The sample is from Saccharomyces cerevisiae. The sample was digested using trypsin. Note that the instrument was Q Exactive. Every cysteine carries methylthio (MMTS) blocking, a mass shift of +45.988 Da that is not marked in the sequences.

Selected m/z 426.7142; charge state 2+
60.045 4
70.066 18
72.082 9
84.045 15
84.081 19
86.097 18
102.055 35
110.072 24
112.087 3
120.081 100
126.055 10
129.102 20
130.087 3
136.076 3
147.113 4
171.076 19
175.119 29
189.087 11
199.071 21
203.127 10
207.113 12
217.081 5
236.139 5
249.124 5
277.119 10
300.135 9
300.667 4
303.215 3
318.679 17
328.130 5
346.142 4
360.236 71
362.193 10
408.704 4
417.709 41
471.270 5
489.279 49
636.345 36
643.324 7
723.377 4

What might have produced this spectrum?
ESFEGKR, 99%

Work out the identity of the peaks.
120.081: Imm-F, 360.236: y(3)+, 489.279: y(4)+, 417.709: precursor-H2O++, 636.345: y(5)+, 102.055: a(1)+, 175.119: y(1)+, 199.071: b(2)-H2O+, 84.081: Imm-K-NH3, 318.679: y(5)++, 84.045: Imm-E-H2O, 189.087: a(2)+, 277.119: internal FE, 362.193: y(6)++, 236.139: y(4)-H2O++, 249.124: internal FE-CO, 471.270: y(4)-H2O+, 217.081: b(2)+, 60.045: Imm-S, 723.377: y(6)+, 346.142: b(3)-H2O+, 112.087: Imm-R-NH3, 303.215: y(2)+

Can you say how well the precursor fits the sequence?
m/z (calc) = 426.7141; error = +0.1 ppm.

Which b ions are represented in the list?
b2.

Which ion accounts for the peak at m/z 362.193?
The peak at m/z 362.193 comes from y(6)++, that is, the last 6 residues (SFEGKR), charge 2+.